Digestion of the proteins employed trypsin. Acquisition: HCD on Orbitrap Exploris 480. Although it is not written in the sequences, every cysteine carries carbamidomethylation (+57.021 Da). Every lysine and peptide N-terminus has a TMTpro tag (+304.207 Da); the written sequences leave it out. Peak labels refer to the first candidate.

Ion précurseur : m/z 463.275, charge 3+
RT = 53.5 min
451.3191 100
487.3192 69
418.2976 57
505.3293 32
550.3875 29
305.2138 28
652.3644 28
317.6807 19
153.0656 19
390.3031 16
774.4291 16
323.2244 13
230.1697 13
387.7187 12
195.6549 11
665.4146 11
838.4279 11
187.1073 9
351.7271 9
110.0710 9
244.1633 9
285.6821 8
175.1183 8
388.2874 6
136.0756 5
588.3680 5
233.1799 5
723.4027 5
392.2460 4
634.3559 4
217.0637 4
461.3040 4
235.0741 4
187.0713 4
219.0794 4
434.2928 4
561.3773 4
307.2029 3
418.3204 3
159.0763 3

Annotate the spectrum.
451.3191 (y1 +K), 550.3875 (y2 +V), 665.4146 (y3 +D), 418.2976 (b1 +I), 505.3293 (b2 +S), 652.3644 (b3 +M[+15.9949]), 723.4027 (b4 +A), 838.4279 (b5 +D), 434.2928 (y1-NH3), 487.3192 (b2-H2O), 588.3680 (b3-CH4SO), 634.3559 (b3-H2O), 774.4291 (b5-CH4SO), 390.3031 (a1), 159.0763 (internal-AD-CO), 187.0713 (internal-AD), 217.0637 (internal-SM[+15.9949]-H2O), 219.0794 (internal-M[+15.9949]A), 235.0741 (internal-SM[+15.9949]), 305.2138 (whole tag)

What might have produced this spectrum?
#1 ISM[+15.9949]ADVK | 99%

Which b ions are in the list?
b1, b2, b3, b4 and b5.

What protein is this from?
Scaffold protein ILK (ILK, Q13418), residues 335 to 341.

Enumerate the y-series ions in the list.
y1, y2 and y3.

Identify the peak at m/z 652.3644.
The peak at m/z 652.3644 comes from b3, that is, the first 3 residues (ISM), charge 1+.